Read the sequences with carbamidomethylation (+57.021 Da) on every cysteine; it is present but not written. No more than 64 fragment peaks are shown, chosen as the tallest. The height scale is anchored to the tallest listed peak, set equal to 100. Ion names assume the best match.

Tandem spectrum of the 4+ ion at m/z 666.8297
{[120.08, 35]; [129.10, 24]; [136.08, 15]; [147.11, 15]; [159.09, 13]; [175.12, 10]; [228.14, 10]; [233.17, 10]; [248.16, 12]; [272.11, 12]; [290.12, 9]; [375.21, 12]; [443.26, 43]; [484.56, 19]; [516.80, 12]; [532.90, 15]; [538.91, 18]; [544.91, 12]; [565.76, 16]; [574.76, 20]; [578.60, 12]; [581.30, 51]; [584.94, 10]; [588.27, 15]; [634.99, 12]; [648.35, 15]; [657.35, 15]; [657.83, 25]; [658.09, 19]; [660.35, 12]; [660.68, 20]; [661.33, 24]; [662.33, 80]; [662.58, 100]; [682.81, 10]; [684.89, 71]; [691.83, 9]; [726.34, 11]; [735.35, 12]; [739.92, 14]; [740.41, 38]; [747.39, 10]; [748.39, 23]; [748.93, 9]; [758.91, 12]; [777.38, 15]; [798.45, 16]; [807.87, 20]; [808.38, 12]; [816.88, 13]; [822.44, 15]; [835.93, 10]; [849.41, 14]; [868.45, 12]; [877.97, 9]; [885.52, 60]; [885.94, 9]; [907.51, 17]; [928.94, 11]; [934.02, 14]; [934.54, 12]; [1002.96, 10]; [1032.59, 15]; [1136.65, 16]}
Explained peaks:
  662.58 prec-NH3 4+
  662.33 prec-H2O 4+
  885.52 y7
  443.26 y7 2+
  120.08 Imm-F
  129.10 y1-H2O
  574.76 b10 2+
  807.87 b14-H2O 2+
  565.76 b10-H2O 2+
  1032.59 y8
  136.08 Imm-Y
  147.11 y1
  159.09 Imm-W
  516.80 y8 2+
  544.91 b14 3+
  758.91 y12 2+
  248.16 y2
  726.34 b13-H2O 2+
  682.81 b12-H2O 2+
  747.39 y18 3+
  1002.96 b17 2+
  691.83 b12 2+
Proposed sequence: ESAHAGRYFEPHSYFPQWIITK
Estimated probability: 0.90
PTMs: none; Calculated monoisotopic mass: 2663.2921 Da; Precursor mass error: -0.9 ppm; Cleavages seen: 8 of 21

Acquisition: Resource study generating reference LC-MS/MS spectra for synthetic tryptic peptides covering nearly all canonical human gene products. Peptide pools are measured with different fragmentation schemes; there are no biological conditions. Sample conditions: run type: standard. The fragmentation method was HCD. Material: synthetic peptides.